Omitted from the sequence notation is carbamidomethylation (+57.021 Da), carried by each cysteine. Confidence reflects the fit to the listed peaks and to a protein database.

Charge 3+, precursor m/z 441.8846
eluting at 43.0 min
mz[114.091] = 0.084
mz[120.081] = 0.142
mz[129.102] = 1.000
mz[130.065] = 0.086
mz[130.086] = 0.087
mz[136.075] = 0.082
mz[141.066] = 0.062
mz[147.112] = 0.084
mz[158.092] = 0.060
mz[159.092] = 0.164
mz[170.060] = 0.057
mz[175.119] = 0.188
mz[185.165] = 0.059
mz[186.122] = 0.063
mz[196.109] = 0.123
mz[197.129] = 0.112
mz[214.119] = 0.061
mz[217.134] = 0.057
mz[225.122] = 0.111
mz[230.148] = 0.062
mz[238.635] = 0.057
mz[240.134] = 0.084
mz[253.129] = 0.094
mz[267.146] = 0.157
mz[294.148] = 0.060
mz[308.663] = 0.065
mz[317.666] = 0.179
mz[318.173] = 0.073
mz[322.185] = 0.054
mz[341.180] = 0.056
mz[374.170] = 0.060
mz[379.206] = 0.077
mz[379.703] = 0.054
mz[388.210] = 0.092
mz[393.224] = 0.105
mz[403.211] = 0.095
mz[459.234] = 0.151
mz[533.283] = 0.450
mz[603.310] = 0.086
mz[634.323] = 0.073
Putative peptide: (fo)-GKWEKPFEM(ox)K
Confidence: 25%
Other contenders: none
Fragment assignments:
mz[114.091] = 0.084 <unassigned>
mz[120.081] = 0.142 <imm. F>
mz[129.102] = 1.000 <y1-H2O>
mz[130.065] = 0.086 <unassigned>
mz[130.086] = 0.087 <y1-NH3>
mz[136.075] = 0.082 <unassigned>
mz[141.066] = 0.062 <unassigned>
mz[147.112] = 0.084 <y1>
mz[158.092] = 0.060 <unassigned>
mz[159.092] = 0.164 <imm. W>
mz[170.060] = 0.057 <unassigned>
mz[175.119] = 0.188 <unassigned>
mz[185.165] = 0.059 <unassigned>
mz[186.122] = 0.063 <a2>
mz[196.109] = 0.123 <b2-H2O>
mz[197.129] = 0.112 <unassigned>
mz[214.119] = 0.061 <b2>
mz[217.134] = 0.057 <unassigned>
mz[225.122] = 0.111 <unassigned>
mz[230.148] = 0.062 <y2-CH4SO>
mz[238.635] = 0.057 <unassigned>
mz[240.134] = 0.084 <unassigned>
mz[253.129] = 0.094 <unassigned>
mz[267.146] = 0.157 <unassigned>
mz[294.148] = 0.060 <y2>
mz[308.663] = 0.065 <unassigned>
mz[317.666] = 0.179 <unassigned>
mz[318.173] = 0.073 <unassigned>
mz[322.185] = 0.054 <unassigned>
mz[341.180] = 0.056 <unassigned>
mz[374.170] = 0.060 <unassigned>
mz[379.206] = 0.077 <unassigned>
mz[379.703] = 0.054 <unassigned>
mz[388.210] = 0.092 <unassigned>
mz[393.224] = 0.105 <unassigned>
mz[403.211] = 0.095 <unassigned>
mz[459.234] = 0.151 <unassigned>
mz[533.283] = 0.450 <unassigned>
mz[603.310] = 0.086 <y5-CH4SO>
mz[634.323] = 0.073 <unassigned>

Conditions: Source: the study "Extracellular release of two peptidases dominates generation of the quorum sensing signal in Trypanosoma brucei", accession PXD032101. Organism of origin: Trypanosoma brucei. Conditions of this sample: material: culture supernatant (released proteins); medium: Creek's Minimal Medium without serum; time: stumpy form; extract: acetone-precipitated protein, in-gel trypsin digest. Proteins were digested with trypsin. Acquired on Q Exactive.